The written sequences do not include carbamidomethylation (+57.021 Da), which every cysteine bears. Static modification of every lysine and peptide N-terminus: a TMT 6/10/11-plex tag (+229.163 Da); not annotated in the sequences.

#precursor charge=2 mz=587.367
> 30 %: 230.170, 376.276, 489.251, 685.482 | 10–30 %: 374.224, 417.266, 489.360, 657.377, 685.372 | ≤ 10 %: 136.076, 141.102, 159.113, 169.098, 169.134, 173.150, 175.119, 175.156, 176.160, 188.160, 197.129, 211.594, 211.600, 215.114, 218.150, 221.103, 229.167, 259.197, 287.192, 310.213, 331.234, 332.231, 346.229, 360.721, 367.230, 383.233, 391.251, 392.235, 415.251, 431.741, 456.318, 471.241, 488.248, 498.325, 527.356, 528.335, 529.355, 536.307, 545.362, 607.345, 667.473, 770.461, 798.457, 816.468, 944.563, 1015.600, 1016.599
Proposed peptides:
1) GSDPVLK - confident, 98%
Mods: only the fixed ones
Molecular formula: C47[13C]8H94N10[15N]2O15
Matched intensity: 74%
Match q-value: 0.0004
Residues the ladder does not order: P4-V5
Assigned peaks: {"internal PV-CO": 169.134, "internal PV": 197.129, "intact tag": 230.170, "a(1)": 259.197, "b(1)": 287.192, "internal PVL": 310.213, "a(2)": 346.229, "b(2)": 374.224, "y(1)": 376.276, "b(3)-H2O": 471.241, "b(3)": 489.251, "y(2)": 489.360, "a(5)": 657.377, "y(4)-H2O": 667.473, "b(5)": 685.372, "y(4)": 685.482, "a(6)": 770.461, "b(6)": 798.457}

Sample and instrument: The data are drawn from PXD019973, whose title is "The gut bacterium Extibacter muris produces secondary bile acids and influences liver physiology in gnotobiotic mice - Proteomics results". organism=Mus musculus. The sample: material: liver. The protein sample was treated with trypsin for digestion. Measured on Q Exactive HF.